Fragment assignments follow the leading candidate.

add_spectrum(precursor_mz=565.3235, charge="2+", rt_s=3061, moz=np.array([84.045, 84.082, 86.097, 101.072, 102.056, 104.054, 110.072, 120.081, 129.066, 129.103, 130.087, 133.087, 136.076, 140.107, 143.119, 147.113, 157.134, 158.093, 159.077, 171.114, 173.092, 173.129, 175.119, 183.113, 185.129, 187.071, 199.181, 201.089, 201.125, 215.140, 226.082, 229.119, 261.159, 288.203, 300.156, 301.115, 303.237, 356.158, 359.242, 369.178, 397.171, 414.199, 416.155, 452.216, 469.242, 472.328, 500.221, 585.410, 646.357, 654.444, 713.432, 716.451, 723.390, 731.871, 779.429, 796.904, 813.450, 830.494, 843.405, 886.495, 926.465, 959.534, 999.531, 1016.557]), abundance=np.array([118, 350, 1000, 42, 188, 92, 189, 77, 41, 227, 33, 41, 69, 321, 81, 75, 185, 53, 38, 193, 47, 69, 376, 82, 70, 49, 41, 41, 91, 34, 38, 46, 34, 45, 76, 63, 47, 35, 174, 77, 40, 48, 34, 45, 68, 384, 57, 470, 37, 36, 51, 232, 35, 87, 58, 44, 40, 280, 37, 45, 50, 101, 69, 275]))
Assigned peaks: [(84.045, "imm E-H2O"), (86.097, "imm L/I"), (102.056, "imm E"), (104.054, "imm M"), (143.119, "a2"), (158.093, "y1-NH3"), (159.077, "internal GE-CO"), (171.114, "b2"), (175.119, "y1"), (187.071, "internal GE"), (300.156, "b3"), (301.115, "internal GEN"), (359.242, "y2"), (397.171, "b4-NH3"), (414.199, "b4"), (472.328, "y3"), (585.410, "y4"), (716.451, "y5"), (830.494, "y6"), (959.534, "y7"), (999.531, "y8-NH3"), (1016.557, "y8")]
Candidate: LGENMILK[+56.0262]R (good, 90%)
PTMs: propionylation on K8
Molecular formula: C49H88N14O14S
Intensity explained: 58%
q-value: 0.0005
Species: Homo sapiens

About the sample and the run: Derived from Homo sapiens. The digest was prepared with trypsin. Instrument = Q Exactive HF; fragmentation = HCD.